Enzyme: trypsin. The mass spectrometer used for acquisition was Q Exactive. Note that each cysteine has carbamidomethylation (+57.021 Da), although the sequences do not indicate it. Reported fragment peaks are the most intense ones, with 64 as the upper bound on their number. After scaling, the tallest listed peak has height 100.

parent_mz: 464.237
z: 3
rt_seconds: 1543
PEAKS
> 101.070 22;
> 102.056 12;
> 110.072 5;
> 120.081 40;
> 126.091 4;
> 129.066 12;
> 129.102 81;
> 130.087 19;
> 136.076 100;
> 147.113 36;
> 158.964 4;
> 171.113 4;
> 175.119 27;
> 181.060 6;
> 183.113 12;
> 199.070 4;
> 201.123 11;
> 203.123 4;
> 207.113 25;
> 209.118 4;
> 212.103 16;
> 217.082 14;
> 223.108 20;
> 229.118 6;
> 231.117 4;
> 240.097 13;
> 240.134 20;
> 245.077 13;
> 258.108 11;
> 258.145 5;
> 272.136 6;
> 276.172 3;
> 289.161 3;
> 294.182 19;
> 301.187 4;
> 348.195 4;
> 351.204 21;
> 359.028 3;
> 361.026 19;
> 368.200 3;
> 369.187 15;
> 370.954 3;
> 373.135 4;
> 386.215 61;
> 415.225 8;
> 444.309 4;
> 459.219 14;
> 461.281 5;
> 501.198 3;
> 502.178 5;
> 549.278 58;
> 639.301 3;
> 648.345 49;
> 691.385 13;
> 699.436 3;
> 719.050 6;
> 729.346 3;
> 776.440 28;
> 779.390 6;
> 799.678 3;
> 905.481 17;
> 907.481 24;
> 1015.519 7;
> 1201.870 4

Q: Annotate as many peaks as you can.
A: 175.119 [y1], 289.161 [y2], 386.215 [y3], 549.278 [y4], 648.345 [y5], 776.440 [y6], 905.481 [y7], 229.118 [b2], 272.136 [y2-NH3], 369.187 [y3-NH3], 201.123 [a2], 373.135 [internal DEQ], 502.178 [internal DEQE], 101.070 [immonium Q], 102.056 [immonium E], 136.076 [immonium Y]

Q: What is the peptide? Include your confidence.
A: LDEQEKVYPNR
Confidence: 0.99

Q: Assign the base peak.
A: Identity of m/z 136.076: immonium Y - the immonium ion of tyrosine.